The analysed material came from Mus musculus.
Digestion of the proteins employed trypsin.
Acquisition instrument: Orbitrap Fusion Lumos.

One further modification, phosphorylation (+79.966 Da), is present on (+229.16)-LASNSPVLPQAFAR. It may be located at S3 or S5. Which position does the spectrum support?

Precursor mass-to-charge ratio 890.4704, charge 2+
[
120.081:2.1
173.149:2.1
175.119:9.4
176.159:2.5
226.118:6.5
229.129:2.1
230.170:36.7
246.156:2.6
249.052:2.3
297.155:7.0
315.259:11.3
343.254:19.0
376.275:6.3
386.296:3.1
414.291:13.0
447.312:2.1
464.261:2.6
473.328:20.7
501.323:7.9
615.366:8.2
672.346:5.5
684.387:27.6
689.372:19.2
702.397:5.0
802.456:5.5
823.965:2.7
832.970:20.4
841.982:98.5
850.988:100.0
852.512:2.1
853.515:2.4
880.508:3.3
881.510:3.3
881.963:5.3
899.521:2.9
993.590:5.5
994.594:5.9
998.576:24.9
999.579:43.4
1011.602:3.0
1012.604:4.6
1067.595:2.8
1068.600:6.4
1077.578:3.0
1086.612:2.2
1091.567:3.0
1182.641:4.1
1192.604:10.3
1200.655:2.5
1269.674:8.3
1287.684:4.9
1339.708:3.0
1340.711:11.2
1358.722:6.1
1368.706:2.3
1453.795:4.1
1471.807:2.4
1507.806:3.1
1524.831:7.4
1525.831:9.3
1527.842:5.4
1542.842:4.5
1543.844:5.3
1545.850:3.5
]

The site that agrees with b3 at 501.323 and b4 at 615.366 is S5 and not S3. The modification is on S5: (+229.16)-LASNS(+79.97)PVLPQAFAR.

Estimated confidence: 99%
Fragment assignments: imm. F at 120.081, y1 at 175.119, y2-17 at 229.129, cleaved tag at 230.170, y2 at 246.156, int. PQA at 297.155, a1 at 315.259, b1 at 343.254, a2 at 386.296, b2 at 414.291, y4 at 464.261, a3 at 473.328, b3 at 501.323, b4 at 615.366, y6-17 at 672.346, b5-98 at 684.387, y6 at 689.372, y7 at 802.456, b7-98 at 880.508, b7-98 M+1 at 881.510, precursor-17^2 at 881.963, b8-98 at 993.590, b8-98 M+1 at 994.594, y9 at 998.576, y10-98 at 1067.595, b8 at 1091.567, y13-98 at 1339.708